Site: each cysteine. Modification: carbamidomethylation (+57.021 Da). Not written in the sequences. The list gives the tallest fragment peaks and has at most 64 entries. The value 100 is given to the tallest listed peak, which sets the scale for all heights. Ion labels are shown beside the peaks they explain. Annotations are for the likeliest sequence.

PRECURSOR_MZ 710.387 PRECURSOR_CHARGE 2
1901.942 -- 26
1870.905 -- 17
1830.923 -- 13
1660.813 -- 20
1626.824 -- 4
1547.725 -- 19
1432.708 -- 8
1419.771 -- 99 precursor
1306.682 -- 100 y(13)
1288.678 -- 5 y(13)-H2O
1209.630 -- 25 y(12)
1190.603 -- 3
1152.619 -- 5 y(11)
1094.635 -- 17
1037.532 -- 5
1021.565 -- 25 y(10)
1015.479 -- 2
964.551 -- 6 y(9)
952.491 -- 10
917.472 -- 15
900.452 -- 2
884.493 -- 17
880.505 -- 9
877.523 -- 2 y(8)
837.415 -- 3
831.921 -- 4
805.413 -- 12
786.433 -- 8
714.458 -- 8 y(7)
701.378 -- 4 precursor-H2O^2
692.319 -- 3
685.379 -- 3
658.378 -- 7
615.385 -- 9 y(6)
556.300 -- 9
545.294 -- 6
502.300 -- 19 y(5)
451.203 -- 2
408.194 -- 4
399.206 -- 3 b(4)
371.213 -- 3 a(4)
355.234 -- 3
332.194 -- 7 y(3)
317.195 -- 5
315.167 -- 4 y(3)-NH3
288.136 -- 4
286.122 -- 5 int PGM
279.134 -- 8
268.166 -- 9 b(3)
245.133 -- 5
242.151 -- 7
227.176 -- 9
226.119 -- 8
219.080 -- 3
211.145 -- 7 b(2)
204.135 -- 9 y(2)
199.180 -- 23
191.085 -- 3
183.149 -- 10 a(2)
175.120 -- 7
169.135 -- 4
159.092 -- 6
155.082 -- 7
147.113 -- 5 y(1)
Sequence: LPGMGSYVLGLQGK
Probability: 0.99
Alternative assignments: none
Modifications: none | Molecular formula: C64H106N16O18S | Calculated monoisotopic mass: 1418.7592 Da | Matched intensity: 52% | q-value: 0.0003 | Source protein: Glutathione synthetase (NEMVEDRAFT_v1g130991, A7STC4) | Location: 164-177 | Order not shown by the fragments: G10-L11

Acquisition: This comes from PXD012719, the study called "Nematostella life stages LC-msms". Sample source (organism): Nematostella vectensis. For digestion, trypsin was used. Mass spectrometer used: Q Exactive. Note that fragments of known charge are reported as if singly charged.